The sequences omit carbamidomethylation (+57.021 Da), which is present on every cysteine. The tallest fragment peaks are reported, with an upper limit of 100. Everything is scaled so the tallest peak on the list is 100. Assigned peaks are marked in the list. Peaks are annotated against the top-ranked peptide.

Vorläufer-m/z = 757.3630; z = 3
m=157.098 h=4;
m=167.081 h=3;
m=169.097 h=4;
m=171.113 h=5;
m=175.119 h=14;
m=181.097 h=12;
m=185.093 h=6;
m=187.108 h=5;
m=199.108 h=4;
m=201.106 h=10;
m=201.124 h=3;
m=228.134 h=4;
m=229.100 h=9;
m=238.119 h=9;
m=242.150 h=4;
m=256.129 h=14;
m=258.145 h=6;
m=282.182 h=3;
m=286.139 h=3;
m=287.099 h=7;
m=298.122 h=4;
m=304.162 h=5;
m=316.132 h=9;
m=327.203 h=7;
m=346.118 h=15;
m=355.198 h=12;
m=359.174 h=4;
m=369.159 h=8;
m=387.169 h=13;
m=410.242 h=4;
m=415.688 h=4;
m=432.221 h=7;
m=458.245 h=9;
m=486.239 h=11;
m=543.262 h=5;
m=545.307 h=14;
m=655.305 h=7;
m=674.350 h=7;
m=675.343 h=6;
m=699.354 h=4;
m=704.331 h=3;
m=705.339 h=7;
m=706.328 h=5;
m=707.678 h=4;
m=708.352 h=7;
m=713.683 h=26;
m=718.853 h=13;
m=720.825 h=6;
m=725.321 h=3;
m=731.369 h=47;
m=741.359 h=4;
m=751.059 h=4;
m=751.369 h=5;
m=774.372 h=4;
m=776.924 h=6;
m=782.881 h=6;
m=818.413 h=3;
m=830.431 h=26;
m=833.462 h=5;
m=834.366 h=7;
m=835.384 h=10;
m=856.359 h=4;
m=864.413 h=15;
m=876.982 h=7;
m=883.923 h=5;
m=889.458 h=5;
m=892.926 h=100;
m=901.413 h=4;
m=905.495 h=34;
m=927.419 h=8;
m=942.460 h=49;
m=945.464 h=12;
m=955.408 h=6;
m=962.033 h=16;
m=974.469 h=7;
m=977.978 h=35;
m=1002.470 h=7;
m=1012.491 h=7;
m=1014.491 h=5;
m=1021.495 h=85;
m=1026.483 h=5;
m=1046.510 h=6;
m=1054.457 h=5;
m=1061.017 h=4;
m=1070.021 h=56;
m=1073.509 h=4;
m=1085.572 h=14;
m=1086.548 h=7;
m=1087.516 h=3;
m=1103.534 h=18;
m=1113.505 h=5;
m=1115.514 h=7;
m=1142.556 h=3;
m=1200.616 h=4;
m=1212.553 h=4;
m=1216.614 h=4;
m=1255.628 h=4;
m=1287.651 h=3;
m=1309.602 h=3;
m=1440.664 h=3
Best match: no confident match
Observed mass: 2269.067 Da

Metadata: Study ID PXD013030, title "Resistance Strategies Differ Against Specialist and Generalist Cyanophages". The sample: organism: Synechococcus; treatment: cyanophage infection. Enzymatic digestion was performed using trypsin. Peptides were fragmented with HCD and the spectra were recorded on Q Exactive.